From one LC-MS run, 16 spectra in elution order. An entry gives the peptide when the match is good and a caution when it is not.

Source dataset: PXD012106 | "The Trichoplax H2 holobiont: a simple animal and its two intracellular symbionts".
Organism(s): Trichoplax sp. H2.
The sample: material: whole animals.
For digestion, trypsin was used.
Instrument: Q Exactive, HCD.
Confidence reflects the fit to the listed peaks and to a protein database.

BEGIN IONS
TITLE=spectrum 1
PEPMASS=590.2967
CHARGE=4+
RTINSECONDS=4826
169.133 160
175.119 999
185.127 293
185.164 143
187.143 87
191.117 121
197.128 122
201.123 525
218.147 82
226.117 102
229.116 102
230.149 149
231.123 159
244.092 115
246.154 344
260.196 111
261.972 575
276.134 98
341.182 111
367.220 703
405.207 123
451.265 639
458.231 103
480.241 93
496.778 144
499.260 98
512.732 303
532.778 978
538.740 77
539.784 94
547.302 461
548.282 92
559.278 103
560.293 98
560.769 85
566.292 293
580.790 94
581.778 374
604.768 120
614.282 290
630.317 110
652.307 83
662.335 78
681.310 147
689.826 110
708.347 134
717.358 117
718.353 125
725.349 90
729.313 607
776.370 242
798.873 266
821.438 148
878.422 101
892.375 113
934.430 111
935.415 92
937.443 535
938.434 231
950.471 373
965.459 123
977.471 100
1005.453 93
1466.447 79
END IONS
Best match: AIDKHPVFAGIDQSTDEKGNSK picked at isotope +1
Probability correct: 0.90
Peak labels: 185.127 b2 | 405.207 y4 | 538.740 y10-NH3^2 | 547.302 b5-H2O | 548.282 b5-NH3 | 604.768 y11^2 | 652.307 y12-H2O^2 | 662.335 y6 | 681.310 y13-NH3^2 | 689.826 y13^2 | 725.349 y14^2 | 798.873 y15^2 | 878.422 y8 | 965.459 y9

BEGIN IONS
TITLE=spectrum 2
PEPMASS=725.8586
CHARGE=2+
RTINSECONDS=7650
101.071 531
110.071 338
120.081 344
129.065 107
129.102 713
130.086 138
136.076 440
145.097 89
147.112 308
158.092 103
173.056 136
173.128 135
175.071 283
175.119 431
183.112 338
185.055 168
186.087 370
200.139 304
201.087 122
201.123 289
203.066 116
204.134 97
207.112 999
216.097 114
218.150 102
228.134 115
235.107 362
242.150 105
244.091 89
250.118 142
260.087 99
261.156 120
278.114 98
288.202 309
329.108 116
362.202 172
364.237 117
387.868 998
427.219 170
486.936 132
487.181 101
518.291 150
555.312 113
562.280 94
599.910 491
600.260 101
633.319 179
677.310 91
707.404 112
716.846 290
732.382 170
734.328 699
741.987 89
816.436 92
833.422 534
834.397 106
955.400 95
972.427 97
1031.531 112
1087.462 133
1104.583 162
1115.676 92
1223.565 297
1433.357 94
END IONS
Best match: N[Deamidated]GSSGTLTVDGVSQK
Probability correct: 0.90
Peak labels: 101.071 imm(Q) | 129.102 y1-H2O | 130.086 y1-NH3 | 147.112 y1 | 173.056 b2 | 260.087 b3 | 329.108 b4-H2O | 362.202 y3 | 487.181 b6-H2O | 518.291 y5 | 600.260 b7-H2O | 633.319 y6 | 716.846 parent-H2O^2 | 732.382 y7 | 972.427 b11-H2O | 1104.583 y11

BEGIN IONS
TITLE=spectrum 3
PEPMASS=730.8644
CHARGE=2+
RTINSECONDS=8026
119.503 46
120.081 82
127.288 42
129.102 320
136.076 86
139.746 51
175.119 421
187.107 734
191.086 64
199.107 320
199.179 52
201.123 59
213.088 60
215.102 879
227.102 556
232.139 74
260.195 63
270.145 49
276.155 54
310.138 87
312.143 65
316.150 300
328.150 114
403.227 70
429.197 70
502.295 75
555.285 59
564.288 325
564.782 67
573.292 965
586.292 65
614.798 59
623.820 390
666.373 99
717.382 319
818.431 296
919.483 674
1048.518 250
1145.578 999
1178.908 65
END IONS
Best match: DVTPETTSQVIDR
Probability correct: 0.75
Peak labels: 175.119 y1 | 187.107 a2 | 199.107 internal TP | 201.123 internal VT | 215.102 b2 | 227.102 internal PE | 310.138 internal TPE-H2O | 316.150 b3 | 328.150 internal TPE | 403.227 y3 | 429.197 internal TPET | 502.295 y4 | 564.288 y10-H2O^2 | 564.782 y10-NH3^2 | 573.292 y10^2 | 623.820 y11^2 | 717.382 y6 | 818.431 y7 | 919.483 y8 | 1048.518 y9 | 1145.578 y10

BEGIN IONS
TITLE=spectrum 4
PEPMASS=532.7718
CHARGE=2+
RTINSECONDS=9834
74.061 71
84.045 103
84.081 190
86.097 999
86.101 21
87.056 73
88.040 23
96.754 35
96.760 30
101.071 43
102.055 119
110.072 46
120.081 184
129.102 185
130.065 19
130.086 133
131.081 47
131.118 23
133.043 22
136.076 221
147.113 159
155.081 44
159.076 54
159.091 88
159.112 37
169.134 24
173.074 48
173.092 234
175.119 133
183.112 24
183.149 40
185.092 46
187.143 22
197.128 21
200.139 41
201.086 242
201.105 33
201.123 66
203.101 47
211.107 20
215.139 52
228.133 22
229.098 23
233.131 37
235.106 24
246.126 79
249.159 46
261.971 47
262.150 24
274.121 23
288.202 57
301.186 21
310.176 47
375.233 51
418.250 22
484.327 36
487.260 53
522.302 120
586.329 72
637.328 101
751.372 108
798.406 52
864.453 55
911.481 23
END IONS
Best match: AELNN[Deamidated]FLSR
Probability correct: 0.98
Peak labels: 84.045 imm(E-H2O) | 86.097 imm(L/I) | 87.056 imm(N) | 102.055 imm(E) | 120.081 imm(F) | 173.092 a2 | 175.119 y1 | 183.112 internal LS-H2O | 200.139 internal LN-CO | 201.086 b2 | 201.123 internal LS | 228.133 internal LN | 262.150 y2 | 375.233 y3 | 522.302 y4 | 637.328 y5 | 751.372 y6 | 864.453 y7

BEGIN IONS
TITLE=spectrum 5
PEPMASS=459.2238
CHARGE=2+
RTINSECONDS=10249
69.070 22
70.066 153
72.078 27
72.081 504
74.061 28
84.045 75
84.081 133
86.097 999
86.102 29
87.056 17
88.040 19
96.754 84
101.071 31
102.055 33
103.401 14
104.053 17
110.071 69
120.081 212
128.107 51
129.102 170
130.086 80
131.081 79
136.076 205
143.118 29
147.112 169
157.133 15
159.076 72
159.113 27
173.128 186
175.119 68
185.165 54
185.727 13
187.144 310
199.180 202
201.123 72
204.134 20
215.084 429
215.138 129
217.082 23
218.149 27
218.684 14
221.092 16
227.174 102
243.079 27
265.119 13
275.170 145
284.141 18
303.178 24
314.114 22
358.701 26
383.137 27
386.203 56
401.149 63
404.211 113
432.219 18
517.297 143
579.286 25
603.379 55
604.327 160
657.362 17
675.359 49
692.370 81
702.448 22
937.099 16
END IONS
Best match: C[Pyro-carbamidomethyl]VASLEGAK
Probability correct: 0.75
Peak labels: 72.081 imm(V) | 84.045 imm(E-H2O) | 84.081 imm(K-NH3) | 86.097 imm(L/I) | 102.055 imm(E) | 129.102 y1-H2O | 130.086 y1-NH3 | 131.081 internal AS-CO | 147.112 y1 | 159.076 internal AS | 201.123 y2-NH3 | 215.084 a2 | 218.149 y2 | 243.079 b2 | 275.170 y3 | 314.114 b3 | 383.137 b4-H2O | 386.203 y4-H2O | 401.149 b4 | 404.211 y4 | 517.297 y5 | 604.327 y6 | 675.359 y7

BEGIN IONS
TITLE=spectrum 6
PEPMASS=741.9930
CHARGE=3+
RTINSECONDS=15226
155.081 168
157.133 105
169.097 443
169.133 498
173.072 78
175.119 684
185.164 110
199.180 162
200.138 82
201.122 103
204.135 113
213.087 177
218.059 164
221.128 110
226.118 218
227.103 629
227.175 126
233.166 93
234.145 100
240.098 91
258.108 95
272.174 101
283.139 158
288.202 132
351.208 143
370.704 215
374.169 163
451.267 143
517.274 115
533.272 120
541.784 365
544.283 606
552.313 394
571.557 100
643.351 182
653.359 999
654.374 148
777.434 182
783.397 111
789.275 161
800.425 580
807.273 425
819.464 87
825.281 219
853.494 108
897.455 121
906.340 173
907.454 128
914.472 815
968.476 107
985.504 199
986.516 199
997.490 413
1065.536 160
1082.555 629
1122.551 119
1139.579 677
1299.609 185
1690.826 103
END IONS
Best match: AGSGC[Carbamidomethyl]N[Deamidated]GGYVC[Carbamidomethyl]GPANFTTYLR picked at isotope +1
Probability correct: 0.90
Peak labels: 155.081 internal GP | 169.097 internal PA | 175.119 y1 | 218.059 internal GC[Carbamidomethyl] | 226.118 internal GPA | 283.139 internal PAN | 288.202 y2 | 451.267 y3 | 533.272 y9-NH3^2 | 541.784 y9^2 | 552.313 y4 | 653.359 y5 | 783.397 y6-NH3 | 800.425 y6 | 807.273 b9-H2O | 825.281 b9 | 906.340 b10-H2O | 914.472 y7 | 968.476 y8-NH3 | 985.504 y8 | 1065.536 y9-NH3 | 1082.555 y9 | 1122.551 y10-NH3 | 1139.579 y10 | 1299.609 y11

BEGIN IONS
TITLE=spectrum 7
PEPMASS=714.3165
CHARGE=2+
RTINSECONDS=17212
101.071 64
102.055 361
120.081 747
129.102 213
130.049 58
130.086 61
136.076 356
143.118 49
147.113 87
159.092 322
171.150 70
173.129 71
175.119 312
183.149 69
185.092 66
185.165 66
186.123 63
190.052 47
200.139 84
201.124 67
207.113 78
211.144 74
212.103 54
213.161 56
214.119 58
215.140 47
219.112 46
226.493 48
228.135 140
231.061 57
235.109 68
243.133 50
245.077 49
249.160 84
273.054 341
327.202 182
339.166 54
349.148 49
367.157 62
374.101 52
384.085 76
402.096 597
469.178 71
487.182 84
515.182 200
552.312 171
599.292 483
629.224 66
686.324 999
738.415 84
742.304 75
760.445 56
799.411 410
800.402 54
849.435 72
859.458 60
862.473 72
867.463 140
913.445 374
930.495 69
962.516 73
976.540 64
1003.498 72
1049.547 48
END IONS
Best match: C[Pyro-carbamidomethyl]EELNISGGFYR
Probability correct: 0.75
Peak labels: 102.055 imm(E) | 120.081 imm(F) | 136.076 imm(Y) | 173.129 internal IS-CO | 175.119 y1 | 200.139 internal LN-CO | 201.124 internal IS | 215.140 internal EL-CO | 228.135 internal LN | 243.133 internal EL | 273.054 b2 | 349.148 internal SGGF | 374.101 a3 | 384.085 b3-H2O | 402.096 b3 | 487.182 a4 | 515.182 b4 | 599.292 y5 | 629.224 b5 | 686.324 y6 | 742.304 b6 | 799.411 y7 | 913.445 y8

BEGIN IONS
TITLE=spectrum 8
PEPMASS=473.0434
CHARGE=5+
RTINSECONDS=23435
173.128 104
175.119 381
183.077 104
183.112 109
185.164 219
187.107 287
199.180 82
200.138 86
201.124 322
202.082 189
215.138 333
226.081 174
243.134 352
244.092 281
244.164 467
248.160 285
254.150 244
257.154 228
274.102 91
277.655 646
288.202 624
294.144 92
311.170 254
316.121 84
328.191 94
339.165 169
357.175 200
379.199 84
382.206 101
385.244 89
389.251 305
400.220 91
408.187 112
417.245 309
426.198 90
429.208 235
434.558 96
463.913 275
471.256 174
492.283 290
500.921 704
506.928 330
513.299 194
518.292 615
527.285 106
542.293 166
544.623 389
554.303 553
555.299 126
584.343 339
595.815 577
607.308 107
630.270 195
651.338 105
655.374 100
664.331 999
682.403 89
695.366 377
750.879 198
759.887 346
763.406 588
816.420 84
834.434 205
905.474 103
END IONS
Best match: ENISADVLEAQHEELKHEIR picked at isotope +1
Probability correct: 0.99
Peak labels: 173.128 internal IS-CO | 175.119 y1 | 183.112 internal IS-H2O | 201.124 internal IS | 215.138 internal LE-CO | 226.081 b2-H2O | 243.134 internal LE | 244.092 b2 | 274.102 internal SAD | 277.655 y4^2 | 288.202 y2 | 339.165 b3-H2O | 357.175 b3 | 400.220 y3-NH3 | 417.245 y3 | 426.198 b4-H2O | 463.913 y11^3 | 506.928 y12^3 | 527.285 y8^2 | 544.623 y13^3 | 554.303 y4 | 595.815 y9^2 | 630.270 b6 | 651.338 y10-NH3^2 | 682.403 y5 | 695.366 y11^2 | 750.879 y12-H2O^2 | 759.887 y12^2 | 816.420 y13^2

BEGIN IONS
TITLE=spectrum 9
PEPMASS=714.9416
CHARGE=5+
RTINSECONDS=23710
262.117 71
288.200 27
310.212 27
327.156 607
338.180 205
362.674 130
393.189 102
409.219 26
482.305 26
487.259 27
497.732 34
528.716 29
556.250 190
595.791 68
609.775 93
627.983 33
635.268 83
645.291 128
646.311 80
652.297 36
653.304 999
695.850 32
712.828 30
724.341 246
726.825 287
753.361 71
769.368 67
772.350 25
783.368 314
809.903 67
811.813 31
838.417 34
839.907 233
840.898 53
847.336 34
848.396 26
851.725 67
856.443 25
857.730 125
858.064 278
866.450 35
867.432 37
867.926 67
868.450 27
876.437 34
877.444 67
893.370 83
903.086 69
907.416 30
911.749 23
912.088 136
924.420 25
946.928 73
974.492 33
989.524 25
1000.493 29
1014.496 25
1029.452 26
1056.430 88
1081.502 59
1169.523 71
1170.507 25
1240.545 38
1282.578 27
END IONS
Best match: SHLAQDSNN[Deamidated]IHAYIIPAGDAHQSEYIAPYSMR
Probability correct: 0.45
Alternatives: SHLAQDSN[Deamidated]NIHAYIIPAGDAHQSEYIAPYSMR (prob. 0.40)
Localization is not certain.
Peak labels (first sequence): 327.156 y5^2 | 338.180 b3 | 362.674 y6^2 | 393.189 y3 | 409.219 b4 | 556.250 y4 | 609.775 b11^2 | 635.268 b6-NH3 | 645.291 b12^2 | 652.297 b6 | 653.304 y5 | 724.341 y6 | 726.825 b13^2 | 783.368 b14^2 | 839.907 b15^2 | 857.730 b24^3 | 858.064 b24^3 iso1 | 912.088 b25^3 | 946.928 y17^2 | 1000.493 y8

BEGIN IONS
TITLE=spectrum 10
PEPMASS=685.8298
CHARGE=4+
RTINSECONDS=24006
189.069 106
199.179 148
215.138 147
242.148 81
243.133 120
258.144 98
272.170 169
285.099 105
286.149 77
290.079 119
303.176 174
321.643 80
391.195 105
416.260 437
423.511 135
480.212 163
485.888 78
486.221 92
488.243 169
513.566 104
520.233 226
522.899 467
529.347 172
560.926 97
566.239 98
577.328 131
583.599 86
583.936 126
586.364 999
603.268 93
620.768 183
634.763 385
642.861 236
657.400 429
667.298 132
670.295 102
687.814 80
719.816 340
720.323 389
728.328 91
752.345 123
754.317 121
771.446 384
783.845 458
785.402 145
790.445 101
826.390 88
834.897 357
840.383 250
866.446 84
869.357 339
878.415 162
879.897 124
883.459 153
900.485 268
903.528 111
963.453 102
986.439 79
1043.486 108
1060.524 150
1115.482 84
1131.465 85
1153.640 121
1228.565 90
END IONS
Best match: HM[Oxidation]FTHFDQAHVAQLC[Carbamidomethyl]ENAGLLQR picked at isotope +1
Probability correct: 0.98
Peak labels: 242.148 internal QL | 285.099 b2 | 286.149 y2-NH3 | 290.079 internal C[Carbamidomethyl]E | 303.176 y2 | 416.260 y3 | 423.511 b10^3 | 480.212 b12^3 | 522.899 b13^3 | 529.347 y4 | 566.239 b9^2 | 586.364 y5 | 634.763 b10^2 | 657.400 y6 | 719.816 b12^2 | 720.323 b12^2 iso1 | 771.446 y7 | 783.845 b13^2 | 840.383 b14^2 | 883.459 y8-NH3 | 900.485 y8 | 1043.486 y9-NH3 | 1060.524 y9 | 1131.465 b9

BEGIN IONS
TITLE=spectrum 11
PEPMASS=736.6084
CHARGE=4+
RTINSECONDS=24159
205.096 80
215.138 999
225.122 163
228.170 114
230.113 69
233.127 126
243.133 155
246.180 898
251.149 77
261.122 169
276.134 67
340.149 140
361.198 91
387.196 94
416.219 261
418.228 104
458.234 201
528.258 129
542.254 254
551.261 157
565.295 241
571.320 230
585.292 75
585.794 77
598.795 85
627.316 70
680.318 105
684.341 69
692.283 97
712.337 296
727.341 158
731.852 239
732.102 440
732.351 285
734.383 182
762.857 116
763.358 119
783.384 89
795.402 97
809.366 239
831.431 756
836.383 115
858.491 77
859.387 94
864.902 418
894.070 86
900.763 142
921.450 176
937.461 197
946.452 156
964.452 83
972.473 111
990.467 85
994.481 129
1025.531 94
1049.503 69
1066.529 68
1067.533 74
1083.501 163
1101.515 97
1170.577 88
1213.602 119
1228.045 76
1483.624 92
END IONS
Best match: EIDSDKLYHIGFASSDNLKEDFGDVK picked at isotope +1
Probability correct: 0.99
Peak labels: 205.096 internal GF | 215.138 a2 | 225.122 b2-H2O | 228.170 y2-H2O | 243.133 b2 | 246.180 y2 | 251.149 internal HI | 276.134 internal GFA | 340.149 b3-H2O | 418.228 y4 | 542.254 b9-H2O^2 | 551.261 b9^2 | 565.295 y5 | 598.795 b10-H2O^2 | 627.316 b11-H2O^2 | 680.318 y6 | 727.341 y13^2 | 731.852 parent-H2O^4 | 732.102 parent-NH3^4 | 732.351 parent-NH3^4 iso1 | 762.857 y14^2 | 763.358 y14^2 iso1 | 783.384 b7-H2O | 809.366 y7 | 836.383 y15^2 | 864.902 y16^2 | 900.763 y24^3 | 921.450 y17^2 | 937.461 y8 | 946.452 b8-H2O | 964.452 b8 | 994.481 b18-H2O^2 | 1067.533 b19^2 | 1083.501 b9-H2O | 1101.515 b9

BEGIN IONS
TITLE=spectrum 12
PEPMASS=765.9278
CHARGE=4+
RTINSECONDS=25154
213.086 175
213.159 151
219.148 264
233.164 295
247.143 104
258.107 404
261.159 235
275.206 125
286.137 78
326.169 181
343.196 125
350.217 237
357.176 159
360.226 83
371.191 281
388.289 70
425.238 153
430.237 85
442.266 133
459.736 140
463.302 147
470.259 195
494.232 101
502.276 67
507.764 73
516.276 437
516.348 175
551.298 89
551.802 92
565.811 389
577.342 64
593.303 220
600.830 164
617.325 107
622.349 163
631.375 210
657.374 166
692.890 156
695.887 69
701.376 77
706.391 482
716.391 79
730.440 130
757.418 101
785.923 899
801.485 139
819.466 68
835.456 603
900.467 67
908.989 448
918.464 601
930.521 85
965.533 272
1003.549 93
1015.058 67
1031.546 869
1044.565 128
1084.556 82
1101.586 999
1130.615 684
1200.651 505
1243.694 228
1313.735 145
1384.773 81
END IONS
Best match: LVHINEPDLVLFVGEALVGNEAVDQLKK picked at isotope +1
Probability correct: 0.99
Peak labels: 213.086 internal PD | 213.159 b2 | 219.148 internal FV-CO | 233.164 internal LF-CO | 247.143 internal FV | 258.107 internal GEA | 261.159 internal LF | 275.206 y2 | 286.137 internal VGE | 326.169 internal PDL | 350.217 b3 | 357.176 internal INE | 360.226 internal VLF | 371.191 internal GEAL | 388.289 y3 | 425.238 internal PDLV | 459.736 b8^2 | 463.302 b4 | 494.232 internal HINE | 507.764 b9-NH3^2 | 516.276 b9^2 | 516.348 y4 | 551.298 y10^2 | 551.802 y10^2 iso1 | 565.811 b10^2 | 577.342 b5 | 600.830 y11^2 | 622.349 b11^2 | 631.375 y5 | 657.374 y12^2 | 692.890 y13^2 | 695.887 b12^2 | 706.391 b6 | 730.440 y6 | 757.418 y14^2 | 785.923 y15^2 | 801.485 y7 | 835.456 y16^2 | 908.989 y17^2 | 918.464 b8 | 930.521 y8 | 965.533 y18^2 | 1003.549 a9 | 1015.058 y19^2 | 1031.546 b9 | 1044.565 y9 | 1084.556 y10-NH3 | 1101.586 y10 | 1130.615 b10 | 1200.651 y11 | 1243.694 b11 | 1313.735 y12 | 1384.773 y13

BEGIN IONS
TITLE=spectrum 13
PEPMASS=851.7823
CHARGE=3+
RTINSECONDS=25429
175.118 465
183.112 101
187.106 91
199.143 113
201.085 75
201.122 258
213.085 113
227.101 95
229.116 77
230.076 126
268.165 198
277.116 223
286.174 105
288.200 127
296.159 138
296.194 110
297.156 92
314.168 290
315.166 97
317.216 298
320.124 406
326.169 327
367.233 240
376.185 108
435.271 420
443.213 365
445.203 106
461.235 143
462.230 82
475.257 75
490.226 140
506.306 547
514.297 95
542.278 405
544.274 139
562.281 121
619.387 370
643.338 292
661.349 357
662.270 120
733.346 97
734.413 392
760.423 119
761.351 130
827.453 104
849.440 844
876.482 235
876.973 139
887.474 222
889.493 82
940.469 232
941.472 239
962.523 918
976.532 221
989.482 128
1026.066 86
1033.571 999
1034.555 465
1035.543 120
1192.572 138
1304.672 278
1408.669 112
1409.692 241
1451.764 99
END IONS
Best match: VVFESVVGN[Deamidated]GIFGDVALDDIAFLR
Probability correct: 0.85
Peak labels: 175.118 y1 | 187.106 internal SV | 199.143 b2 | 201.122 internal LD-CO | 229.116 internal LD | 230.076 internal GN[Deamidated]G | 268.165 internal SVV-H2O | 277.116 internal FE | 286.174 internal SVV | 288.200 y2 | 320.124 internal FGD | 376.185 internal VFE | 435.271 y3 | 475.257 b4 | 506.306 y4 | 544.274 b5-H2O | 562.281 b5 | 619.387 y5 | 643.338 b6-H2O | 661.349 b6 | 734.413 y6 | 760.423 b7 | 849.440 y7 | 962.523 y8 | 989.482 b10 | 1033.571 y9 | 1304.672 y12

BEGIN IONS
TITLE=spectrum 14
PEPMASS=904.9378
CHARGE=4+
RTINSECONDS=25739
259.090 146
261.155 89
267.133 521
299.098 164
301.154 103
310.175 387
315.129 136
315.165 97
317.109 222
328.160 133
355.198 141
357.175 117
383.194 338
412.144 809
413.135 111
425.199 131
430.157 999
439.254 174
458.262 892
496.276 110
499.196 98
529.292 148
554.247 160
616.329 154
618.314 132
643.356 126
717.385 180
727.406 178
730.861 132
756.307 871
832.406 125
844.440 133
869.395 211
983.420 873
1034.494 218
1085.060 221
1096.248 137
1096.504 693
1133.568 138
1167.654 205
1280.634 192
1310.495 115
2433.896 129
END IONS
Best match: VVGSQFVDAMVNNVLQDFNQEALLNISDEDYK picked at isotope +2
Probability correct: 0.65
Alternatives: VVGSQFVDAMVNNVLQDFN[Deamidated]QEALLNISDEDYK picked at isotope +1 (prob. 0.15)
Deamidation and a 13C precursor both add about 1 Da.
Peak labels (first sequence): 310.175 y2 | 315.165 internal NIS | 328.160 internal VNN | 357.175 internal LQD | 425.199 y3 | 554.247 y4 | 618.314 b6 | 717.385 b7 | 756.307 y6 | 832.406 b8 | 869.395 y7 | 983.420 y8 | 1034.494 b10 | 1096.504 y9 | 1133.568 b11 | 1280.634 y11

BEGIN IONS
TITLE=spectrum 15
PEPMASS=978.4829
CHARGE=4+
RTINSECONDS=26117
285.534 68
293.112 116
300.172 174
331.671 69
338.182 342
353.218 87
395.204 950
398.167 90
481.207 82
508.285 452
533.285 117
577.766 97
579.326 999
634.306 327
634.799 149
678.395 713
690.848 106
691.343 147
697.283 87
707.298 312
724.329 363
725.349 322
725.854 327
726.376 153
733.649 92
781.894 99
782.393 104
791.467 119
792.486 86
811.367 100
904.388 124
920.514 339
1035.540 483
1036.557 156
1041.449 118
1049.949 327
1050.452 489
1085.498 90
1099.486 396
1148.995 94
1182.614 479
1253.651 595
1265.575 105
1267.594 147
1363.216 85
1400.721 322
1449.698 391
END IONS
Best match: VVPEYC[Carbamidomethyl]GSLDEKDVLDNAYEVIFAFDEIVALGYR picked at isotope +2
Probability correct: 0.85
Peak labels: 293.112 internal EY | 338.182 y2 | 395.204 y3 | 481.207 internal FAFD | 508.285 y4 | 579.326 y5 | 678.395 y6 | 791.467 y7 | 920.514 y8 | 1035.540 y9 | 1182.614 y10 | 1253.651 y11 | 1400.721 y12

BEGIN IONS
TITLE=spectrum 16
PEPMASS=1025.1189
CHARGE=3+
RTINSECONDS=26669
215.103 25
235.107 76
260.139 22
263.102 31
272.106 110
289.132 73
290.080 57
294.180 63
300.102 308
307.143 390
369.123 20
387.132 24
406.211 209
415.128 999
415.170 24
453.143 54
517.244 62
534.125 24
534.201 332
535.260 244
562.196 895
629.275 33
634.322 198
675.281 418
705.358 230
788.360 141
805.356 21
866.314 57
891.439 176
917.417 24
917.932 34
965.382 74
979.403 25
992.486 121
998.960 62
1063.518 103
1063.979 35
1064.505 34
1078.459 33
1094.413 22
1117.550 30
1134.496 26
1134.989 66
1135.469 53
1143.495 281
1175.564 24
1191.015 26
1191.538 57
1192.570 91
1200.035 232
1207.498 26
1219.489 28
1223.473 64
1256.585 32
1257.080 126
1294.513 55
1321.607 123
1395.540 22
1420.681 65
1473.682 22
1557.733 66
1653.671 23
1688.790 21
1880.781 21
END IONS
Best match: C[Pyro-carbamidomethyl]GVDFLIC[Carbamidomethyl]EYFEHVEEATWAVEVC[Carbamidomethyl]K
Probability correct: 0.70
Peak labels: 215.103 internal VD | 235.107 internal DF-CO | 263.102 internal DF | 272.106 a3 | 289.132 y2-H2O | 290.080 internal C[Carbamidomethyl]E | 300.102 b3 | 307.143 y2 | 387.132 a4 | 406.211 y3 | 415.128 b4 | 453.143 internal C[Carbamidomethyl]EY | 517.244 y4-H2O | 534.201 a5 | 562.196 b5 | 634.322 y5 | 675.281 b6 | 705.358 y6 | 788.360 b7 | 891.439 y7 | 992.486 y8 | 998.960 y16^2 | 1063.518 y9 | 1134.496 y18-H2O^2 | 1134.989 y18-NH3^2 | 1143.495 y18^2 | 1192.570 y10 | 1200.035 y19^2 | 1256.585 y20^2 | 1321.607 y11 | 1420.681 y12 | 1557.733 y13 | 1653.671 b13